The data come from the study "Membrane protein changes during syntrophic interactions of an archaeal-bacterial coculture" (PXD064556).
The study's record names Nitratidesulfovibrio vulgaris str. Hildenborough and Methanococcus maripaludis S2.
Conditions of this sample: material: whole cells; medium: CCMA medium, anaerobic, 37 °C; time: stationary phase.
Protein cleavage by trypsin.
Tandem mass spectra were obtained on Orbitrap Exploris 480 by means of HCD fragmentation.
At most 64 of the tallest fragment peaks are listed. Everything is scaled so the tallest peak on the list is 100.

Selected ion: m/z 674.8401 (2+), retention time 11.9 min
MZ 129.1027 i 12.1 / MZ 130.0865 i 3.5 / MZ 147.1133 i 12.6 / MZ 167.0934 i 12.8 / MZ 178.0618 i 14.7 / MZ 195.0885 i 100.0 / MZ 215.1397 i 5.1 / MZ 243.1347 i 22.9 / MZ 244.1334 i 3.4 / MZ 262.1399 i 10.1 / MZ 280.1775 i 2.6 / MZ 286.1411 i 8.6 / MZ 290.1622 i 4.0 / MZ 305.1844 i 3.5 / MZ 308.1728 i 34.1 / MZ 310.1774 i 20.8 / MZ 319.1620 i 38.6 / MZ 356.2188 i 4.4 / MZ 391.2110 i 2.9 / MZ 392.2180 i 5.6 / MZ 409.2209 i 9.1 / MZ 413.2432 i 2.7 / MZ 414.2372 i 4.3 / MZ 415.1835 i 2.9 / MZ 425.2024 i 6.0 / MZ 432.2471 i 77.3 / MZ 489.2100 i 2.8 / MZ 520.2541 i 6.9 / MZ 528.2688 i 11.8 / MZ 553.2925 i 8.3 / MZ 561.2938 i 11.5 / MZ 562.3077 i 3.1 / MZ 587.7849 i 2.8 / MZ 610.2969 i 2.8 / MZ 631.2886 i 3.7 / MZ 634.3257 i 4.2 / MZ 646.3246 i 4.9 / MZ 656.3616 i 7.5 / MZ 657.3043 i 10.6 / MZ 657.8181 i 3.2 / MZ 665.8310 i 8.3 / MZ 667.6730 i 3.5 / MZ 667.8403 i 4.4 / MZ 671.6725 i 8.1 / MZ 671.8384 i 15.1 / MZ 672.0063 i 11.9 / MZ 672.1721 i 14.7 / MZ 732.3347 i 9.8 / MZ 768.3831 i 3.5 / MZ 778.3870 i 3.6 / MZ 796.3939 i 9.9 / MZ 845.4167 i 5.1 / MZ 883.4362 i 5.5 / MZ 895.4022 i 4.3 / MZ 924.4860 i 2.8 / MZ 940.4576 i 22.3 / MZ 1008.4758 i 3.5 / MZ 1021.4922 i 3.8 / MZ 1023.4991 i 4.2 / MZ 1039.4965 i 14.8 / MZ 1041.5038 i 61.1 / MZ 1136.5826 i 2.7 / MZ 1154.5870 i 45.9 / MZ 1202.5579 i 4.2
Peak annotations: 147.1133 [y1] | 310.1774 [y2] | 425.2024 [y3] | 796.3939 [y6] | 883.4362 [y7] | 940.4576 [y8] | 1041.5038 [y9] | 1154.5870 [y10] | 646.3246 [y11²⁺] | 195.0885 [b2] | 308.1728 [b3] | 409.2209 [b4] | 610.2969 [b7] | 1039.4965 [b10] | 520.2541 [b10²⁺] | 1202.5579 [b11] | 129.1027 [y1-H2O] | 130.0865 [y1-NH3] | 778.3870 [y6-H2O] | 1023.4991 [y9-H2O] | 1136.5826 [y10-H2O] | 290.1622 [b3-H2O] | 391.2110 [b4-H2O] | 1021.4922 [b10-H2O] | 167.0934 [a2] | 280.1775 [a3] | 665.8310 [precursor-H2O²⁺] | 215.1397 [IT internal]
Peptide: GHITGSGWKDYK [99%]
Mods: none; Chemical formula: C61H89N17O18; Monoisotopic mass: 1347.6571 Da; Explained intensity: 55%; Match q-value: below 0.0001; Protein: Phosphoribosylaminoimidazole-succinocarboxamide synthase (purC, Q72DY4); Protein positions: 116-127; Species: Nitratidesulfovibrio vulgaris; Measured neutral mass: 1347.666 Da; Order taken from the database: W8-K9